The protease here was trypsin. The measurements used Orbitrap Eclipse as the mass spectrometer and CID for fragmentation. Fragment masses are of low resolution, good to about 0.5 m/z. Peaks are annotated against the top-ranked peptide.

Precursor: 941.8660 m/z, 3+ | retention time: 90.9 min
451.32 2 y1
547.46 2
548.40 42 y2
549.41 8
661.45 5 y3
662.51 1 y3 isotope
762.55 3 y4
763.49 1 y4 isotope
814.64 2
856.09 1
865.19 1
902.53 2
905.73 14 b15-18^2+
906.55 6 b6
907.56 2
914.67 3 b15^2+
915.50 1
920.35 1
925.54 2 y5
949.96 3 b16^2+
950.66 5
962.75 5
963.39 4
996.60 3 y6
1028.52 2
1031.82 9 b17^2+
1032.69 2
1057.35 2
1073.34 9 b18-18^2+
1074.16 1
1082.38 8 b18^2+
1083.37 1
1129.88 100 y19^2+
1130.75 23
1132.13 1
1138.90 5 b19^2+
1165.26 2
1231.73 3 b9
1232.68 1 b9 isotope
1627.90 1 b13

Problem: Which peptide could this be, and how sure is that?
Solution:
1. (tmtpro)-NFSGPVPDLPEGITVAYTIPK(tmtpro) [0.99]

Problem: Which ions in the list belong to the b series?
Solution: b6, b9, b13, b15, b16, b17, b18 and b19.

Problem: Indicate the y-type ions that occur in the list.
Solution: y1, y2, y3, y4, y5, y6 and y19.